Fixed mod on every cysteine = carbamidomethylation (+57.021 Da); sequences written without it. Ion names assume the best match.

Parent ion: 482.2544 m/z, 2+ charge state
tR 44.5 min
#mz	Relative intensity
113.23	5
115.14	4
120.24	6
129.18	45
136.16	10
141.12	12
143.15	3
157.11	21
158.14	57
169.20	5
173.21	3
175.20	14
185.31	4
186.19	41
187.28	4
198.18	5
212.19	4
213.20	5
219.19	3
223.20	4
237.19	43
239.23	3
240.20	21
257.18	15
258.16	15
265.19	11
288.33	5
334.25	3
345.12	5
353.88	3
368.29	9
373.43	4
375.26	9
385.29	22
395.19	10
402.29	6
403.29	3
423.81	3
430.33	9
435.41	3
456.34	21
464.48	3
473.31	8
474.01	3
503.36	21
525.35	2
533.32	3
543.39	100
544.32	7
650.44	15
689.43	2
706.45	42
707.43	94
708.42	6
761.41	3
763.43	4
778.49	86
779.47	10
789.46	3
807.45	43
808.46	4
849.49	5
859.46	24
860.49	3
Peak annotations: 175.20: y1 +R; 288.33: y2 +L; 402.29: y3 +N; 503.36: y4 +T; 650.44: y5 +F; 707.43: y6 +G; 778.49: y7 +A; 849.49: y8 +A; 186.19: b2 +NA; 257.18: b3 +A; 789.46: b8; 157.11: y1-H2O; 385.29: y3-NH3; 689.43: y6-H2O; 169.20: b2-NH3; 239.23: b3-H2O; 240.20: b3-NH3; 158.14: a2; 473.31: precursor-H2O²⁺; 120.24: Imm-F; 708.42: y6+i; 779.47: y7+i
Plausible peptides:
1. NAAGFTNLR, near certain
PTMs: none
Formula: C41H66N14O13
Calculated mass: 962.4934 Da
Backbone bonds with an ion: 8 of 8
Species: Salmonella phage
Neutral mass: 962.494 Da
Order taken from the database: none

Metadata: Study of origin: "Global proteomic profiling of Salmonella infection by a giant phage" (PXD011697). Sample species: Salmonella phage SPN3US. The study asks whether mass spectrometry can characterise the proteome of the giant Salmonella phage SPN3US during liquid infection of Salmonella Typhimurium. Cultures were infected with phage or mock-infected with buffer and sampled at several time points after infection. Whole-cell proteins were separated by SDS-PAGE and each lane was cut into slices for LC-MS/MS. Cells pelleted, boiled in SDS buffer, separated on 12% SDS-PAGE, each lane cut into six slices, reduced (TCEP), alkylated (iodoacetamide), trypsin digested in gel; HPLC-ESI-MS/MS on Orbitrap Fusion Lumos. The proteins underwent trypsin digestion. These spectra were measured on Orbitrap Fusion Lumos. MS2 resolution: low (0.5 m/z tolerance).